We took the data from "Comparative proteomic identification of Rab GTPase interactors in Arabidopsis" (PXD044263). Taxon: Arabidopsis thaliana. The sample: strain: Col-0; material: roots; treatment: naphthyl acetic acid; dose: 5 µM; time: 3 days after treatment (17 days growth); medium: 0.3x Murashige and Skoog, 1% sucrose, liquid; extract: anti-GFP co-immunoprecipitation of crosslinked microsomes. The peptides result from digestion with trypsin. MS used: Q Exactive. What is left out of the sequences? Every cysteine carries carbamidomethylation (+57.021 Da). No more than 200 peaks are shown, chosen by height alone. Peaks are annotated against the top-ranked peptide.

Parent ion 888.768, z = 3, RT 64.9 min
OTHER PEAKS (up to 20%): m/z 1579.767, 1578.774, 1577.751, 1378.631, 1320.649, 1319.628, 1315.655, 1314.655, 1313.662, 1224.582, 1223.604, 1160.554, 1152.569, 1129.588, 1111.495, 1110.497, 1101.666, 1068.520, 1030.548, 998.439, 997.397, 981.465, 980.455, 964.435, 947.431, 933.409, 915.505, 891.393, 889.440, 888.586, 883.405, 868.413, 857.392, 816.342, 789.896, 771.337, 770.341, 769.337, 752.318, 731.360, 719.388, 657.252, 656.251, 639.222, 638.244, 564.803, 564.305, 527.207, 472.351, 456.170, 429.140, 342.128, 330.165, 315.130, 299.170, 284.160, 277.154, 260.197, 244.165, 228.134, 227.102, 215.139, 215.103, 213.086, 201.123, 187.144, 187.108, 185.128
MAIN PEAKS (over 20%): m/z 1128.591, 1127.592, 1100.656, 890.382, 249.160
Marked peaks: y2 +LK = 260.197; y4 +IV = 472.351; y8 = 915.505; y9 +D = 1030.548; y10 +P = 1127.592; y10++ = 564.305; y12 +GE = 1313.662; b2 +IY = 277.154; b8 = 997.397; b9 +L = 1110.497; b8-CH4SO = 933.409; a2 = 249.160; internal IQG = 299.170; internal QGE = 315.130; internal EPD = 342.128; internal PDEN = 456.170; internal PDENA = 527.207; internal PDENAE = 656.251; y10++ isotope = 564.803; internal PDENAE isotope = 657.252; b9 isotope = 1111.495; y10 isotope = 1128.591; y10 2nd isotope = 1129.588; y12 isotope = 1314.655; y12 2nd isotope = 1315.655
Peptide: IYEGM[Oxidation]YHSLIQGEPDENAEIVLK
Certainty: 0.90
PTMs: oxidation on M5
Molecular formula: C118H182N28O40S
Calculated monoisotopic mass: 2663.2789 Da
Intensity explained: 37%
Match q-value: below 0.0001
Stretches of unproven order: I1-Y2, E3-S8, I10-Q11, G12-E13, E16-E19, I20-V21, L22-K23